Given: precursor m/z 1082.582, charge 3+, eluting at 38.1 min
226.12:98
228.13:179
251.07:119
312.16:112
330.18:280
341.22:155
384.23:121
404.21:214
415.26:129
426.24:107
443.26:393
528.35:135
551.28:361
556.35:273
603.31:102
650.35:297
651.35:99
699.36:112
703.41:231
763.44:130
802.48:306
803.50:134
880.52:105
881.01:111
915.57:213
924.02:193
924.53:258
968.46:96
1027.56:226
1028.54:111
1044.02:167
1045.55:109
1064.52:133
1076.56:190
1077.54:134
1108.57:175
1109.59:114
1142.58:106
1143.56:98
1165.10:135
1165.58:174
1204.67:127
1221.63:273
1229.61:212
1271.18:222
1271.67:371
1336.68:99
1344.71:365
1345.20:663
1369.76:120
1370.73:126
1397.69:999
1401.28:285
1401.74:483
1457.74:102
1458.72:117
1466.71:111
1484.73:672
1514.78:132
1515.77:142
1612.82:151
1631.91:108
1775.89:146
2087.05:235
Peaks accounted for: 404.21 = y4, 551.28 = y5 +F, 650.35 = y6 +V, 763.44 = y7 +I, 1027.56 = y9 +TY, 1142.58 = y10 +D, 1229.61 = y11 +S, 1397.69 = y13 +PA, 699.36 = y13²⁺, 1484.73 = y14 +S, 1612.82 = y15 +K, 1775.89 = y16 +Y, 2087.05 = y19 +PDV, 1044.02 = y19²⁺, 1165.10 = y21²⁺ +NK, 1221.63 = y22²⁺ +I, 1271.18 = y23²⁺ +V, 1344.71 = y24²⁺ +F, 1514.78 = y27²⁺ +NIL, 330.18 = b3 +SKN, 443.26 = b4 +I, 556.35 = b5 +L, 703.41 = b6 +F, 802.48 = b7 +V, 915.57 = b8 +I, 1631.91 = b14, 880.52 = b15²⁺ +K, 924.02 = b16²⁺ +S, 1466.71 = y14-H2O, 312.16 = b3-H2O, 426.24 = b4-NH3, 415.26 = a4, 528.35 = a5, 228.13 = NI internal, 341.22 = NIL internal, 384.23 = KSPA internal, 603.31 = PDVYK internal, 924.53 = b16²⁺+i, 1345.20 = y24²⁺+i
Proposed sequence: SKNILFVINKPDVYKSPASDTYIVFGEAK isolated at M+2
Probability: 85%
Other candidates: SKNILFVIN[Deamidated]KPDVYKSPASDTYIVFGEAK isolated at M+1 [15%]
The extra dalton could be deamidation or an isotope peak.
Mods: none | Monoisotopic mass: 3242.7227 Da | Intensity explained: 71% | Bonds covered: 19 of 28 | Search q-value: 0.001 | Measured neutral mass: 3244.724 Da (M+2 peak)

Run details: The sample was sourced from Pocillopora acuta. Proteolytic enzyme: trypsin. The instrument in this experiment was Q Exactive HF; ions were fragmented by HCD.